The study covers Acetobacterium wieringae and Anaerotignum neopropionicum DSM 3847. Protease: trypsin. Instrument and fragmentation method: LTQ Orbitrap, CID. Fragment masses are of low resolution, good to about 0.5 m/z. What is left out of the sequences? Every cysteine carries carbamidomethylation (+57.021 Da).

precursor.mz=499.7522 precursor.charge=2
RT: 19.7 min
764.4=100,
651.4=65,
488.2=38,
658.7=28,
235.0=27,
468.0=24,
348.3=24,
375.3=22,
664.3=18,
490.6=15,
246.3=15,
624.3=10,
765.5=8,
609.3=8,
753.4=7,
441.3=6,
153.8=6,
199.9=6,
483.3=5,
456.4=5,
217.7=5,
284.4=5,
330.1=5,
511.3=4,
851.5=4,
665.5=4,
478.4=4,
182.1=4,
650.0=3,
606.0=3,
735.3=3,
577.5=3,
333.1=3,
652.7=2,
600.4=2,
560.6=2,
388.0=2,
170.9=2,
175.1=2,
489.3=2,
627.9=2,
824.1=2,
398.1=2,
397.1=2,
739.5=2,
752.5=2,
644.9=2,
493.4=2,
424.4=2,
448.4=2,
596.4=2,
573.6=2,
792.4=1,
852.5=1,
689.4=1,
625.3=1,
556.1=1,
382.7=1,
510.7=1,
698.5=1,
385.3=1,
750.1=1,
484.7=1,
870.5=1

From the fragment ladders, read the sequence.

The precursor, m/z 499.7522 with charge state 2+, has neutral mass 997.490 Da.

y series, C-terminal residue first, counted from water plus a proton (19.018):
y1 175.1: +156.1 = R
y2 246.3: +71.2 = A
y3 375.3: +129.0 = E
y4 488.2: +112.9 = L/I
y5 651.4: +163.2 = Y
y6 764.4: +113.0 = L/I
From the final y ion to the full peptide (MH+): 234.1 = a gap consistent with A + Y, or F + S, or H + P, or M(+15.99) + S

b ladder from the N-terminus, baseline proton = 1.007:
b2 235.0: +234.0 = a gap consistent with A + Y, or F + S, or H + P, or M(+15.99) + S
b3 348.3: +113.3 = L/I
b4 511.3: +163.0 = Y
b5 624.3: +113.0 = L/I
b6 753.4: +129.1 = E
Whole peptide (MH+, less water) minus the last b ion: 227.1 = a gap consistent with A + R, or K/Q + V, or L/I + N

Partial sequence: <gap 234.0>LYLEAR. Leu and Ile weigh the same, so both are written L.

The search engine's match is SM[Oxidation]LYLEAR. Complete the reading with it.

- SM[Oxidation]: calculated 234.067, observed 234.0
Total: 997.490 Da calculated, 997.490 Da from the precursor.

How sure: near certain
Fragment matches:
| m/z | ion |
|---|---|
| 175.1 | y_1 |
| 235.0 | b_2 |
| 246.3 | y_2 |
| 330.1 | b_3-H2O |
| 348.3 | b_3 |
| 375.3 | y_3 |
| 456.4 | y_7^2 |
| 483.3 | a_4 |
| 488.2 | y_4 |
| 489.3 | y_4 isotope |
| 490.6 | prec-H2O^2 |
| 511.3 | b_4 |
| 624.3 | b_5 |
| 625.3 | b_5 isotope |
| 651.4 | y_5 |
| 753.4 | b_6 |
| 764.4 | y_6 |
| 765.5 | y_6 isotope |